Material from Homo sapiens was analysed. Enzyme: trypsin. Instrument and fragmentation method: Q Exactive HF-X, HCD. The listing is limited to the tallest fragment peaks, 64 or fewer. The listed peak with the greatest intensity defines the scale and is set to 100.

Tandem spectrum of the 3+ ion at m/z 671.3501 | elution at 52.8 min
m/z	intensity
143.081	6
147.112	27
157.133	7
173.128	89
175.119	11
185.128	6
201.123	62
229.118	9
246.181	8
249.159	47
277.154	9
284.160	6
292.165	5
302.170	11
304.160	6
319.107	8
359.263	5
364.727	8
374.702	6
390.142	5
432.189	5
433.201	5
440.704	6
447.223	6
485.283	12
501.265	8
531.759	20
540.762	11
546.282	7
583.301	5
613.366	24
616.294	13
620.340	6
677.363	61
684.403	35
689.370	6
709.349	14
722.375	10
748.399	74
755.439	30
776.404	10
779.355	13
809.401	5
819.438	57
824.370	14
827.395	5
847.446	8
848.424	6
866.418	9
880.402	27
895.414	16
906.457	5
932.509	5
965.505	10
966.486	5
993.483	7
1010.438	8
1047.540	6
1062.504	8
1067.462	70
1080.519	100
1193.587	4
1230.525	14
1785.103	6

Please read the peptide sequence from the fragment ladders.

A neutral mass of 2011.028 Da follows from the precursor at m/z 671.3501 with charge 3+.

y series, C-terminal end first, starting from the mass of water plus a proton (19.018):
y1 147.112: +128.094 = K
y2 246.181: +99.069 = V
y3 359.263: +113.082 = L/I
y5 620.340: +261.077 = possibly M(+15.99) + N
y6 677.363: +57.023 = G
y7 748.399: +71.036 = A
y8 819.438: +71.039 = A
y9 932.509: +113.071 = L/I
y10 1047.540: +115.031 = D
Whole peptide (MH+) minus the last y ion: 964.50 = a gap, left open

b ladder (N-terminus first), start = proton (1.007):
b2 201.123: +200.116 = possibly L/I + S, or T + V
b3 302.170: +101.047 = T
b ion 722.375: +420.205 = a gap, left open
b ion 809.401: +87.026 = S
b ion 866.418: +57.017 = G
b ion 965.505: +99.087 = V
b ion 1080.519: +115.014 = D
b ion 1193.587: +113.068 = L/I

Result: {200.116}T{420.205}SGVDLAAG{261.077}LVK, incomplete where a mass is shown. Mass does not tell L from I, so L stands for either.

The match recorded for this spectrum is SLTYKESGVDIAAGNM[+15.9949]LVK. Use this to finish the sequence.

SL accounts for the 200.116 gap (calc. 200.116).
YKE accounts for the 420.205 gap (calc. 420.201).
NM[+15.9949] accounts for the 261.077 gap (calc. 261.078).
The whole peptide comes to 2011.030 Da, against 2011.028 measured.

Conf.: 0.99
Annotated peaks:
internal-AA: 143.081
y1: 147.112
internal-IA-CO: 157.133
a2: 173.128
internal-IA: 185.128
b2: 201.123
internal-DI: 229.118
y2: 246.181
b3-H2O: 284.160
internal-YK: 292.165
b3: 302.170
internal-GNM[+15.9949]: 319.107
y3: 359.263
y7 2+: 374.702
internal-AGNM[+15.9949]: 390.142
internal-GNM[+15.9949]L: 432.189
b4-H2O: 447.223
b10-H2O 2+: 531.759
b10 2+: 540.762
y6-CH4SO: 613.366
y5: 620.340
y6: 677.363
y7-CH4SO: 684.403
b6: 722.375
y7: 748.399
y8-CH4SO: 755.439
b7: 809.401
y8: 819.438
b16 2+: 827.395
b8-H2O: 848.424
b8: 866.418
y17 2+: 906.457
y9: 932.509
b9: 965.505
y10: 1047.540
b10-H2O: 1062.504
b10: 1080.519
b11: 1193.587
Another precursor seems to contribute: LYGDADYLEER [z=2] - y1 175.119, b2 277.154, y2 304.160, y3 433.201, y5 709.349, y6 824.370, y7 895.414, y8 1010.438, y9 1067.462, y10 1230.525